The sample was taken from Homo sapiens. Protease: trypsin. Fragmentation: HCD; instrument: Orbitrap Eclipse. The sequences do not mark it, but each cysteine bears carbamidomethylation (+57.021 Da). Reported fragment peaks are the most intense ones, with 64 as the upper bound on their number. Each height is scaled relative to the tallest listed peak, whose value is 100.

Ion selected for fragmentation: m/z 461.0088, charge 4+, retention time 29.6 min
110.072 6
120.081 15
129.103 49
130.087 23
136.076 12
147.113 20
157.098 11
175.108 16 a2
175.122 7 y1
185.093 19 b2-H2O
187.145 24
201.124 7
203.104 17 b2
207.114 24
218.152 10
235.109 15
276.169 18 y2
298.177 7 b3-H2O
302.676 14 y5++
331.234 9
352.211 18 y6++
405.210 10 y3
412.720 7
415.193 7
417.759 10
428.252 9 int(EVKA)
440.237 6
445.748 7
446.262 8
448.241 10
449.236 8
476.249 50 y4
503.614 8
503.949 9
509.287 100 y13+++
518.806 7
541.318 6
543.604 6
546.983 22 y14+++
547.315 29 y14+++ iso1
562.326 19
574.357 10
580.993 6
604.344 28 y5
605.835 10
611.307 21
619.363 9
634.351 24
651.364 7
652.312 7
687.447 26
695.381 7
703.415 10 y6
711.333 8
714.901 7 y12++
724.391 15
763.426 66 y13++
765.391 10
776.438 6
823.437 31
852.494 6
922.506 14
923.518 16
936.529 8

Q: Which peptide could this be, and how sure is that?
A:
1. TTLPERPLTEVKAETR, 99%